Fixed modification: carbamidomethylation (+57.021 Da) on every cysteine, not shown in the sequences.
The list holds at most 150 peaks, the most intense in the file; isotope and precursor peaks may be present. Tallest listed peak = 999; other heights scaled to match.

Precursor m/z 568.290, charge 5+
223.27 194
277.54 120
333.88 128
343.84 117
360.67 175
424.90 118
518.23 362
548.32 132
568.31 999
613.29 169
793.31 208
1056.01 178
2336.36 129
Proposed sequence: CPGHFGHIELAEPVLHIAFVDDVHK
Confidence in the match: tentative, 60%
Fragment ions: 518.23 b9 2+; 793.31 b7; 613.29 y5

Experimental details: Sample organism: Nitrososphaera viennensis EN76. Conditions of this sample: strain: EN76; material: cells; treatment: copper limitation (TETA chelator); time: 13 days; extract: TRIzol protein extract. The protein sample was treated with trypsin for digestion. Instrument for these spectra: Q Exactive Plus. Fragment peaks have been charge-reduced to 1+ wherever their charge could be determined.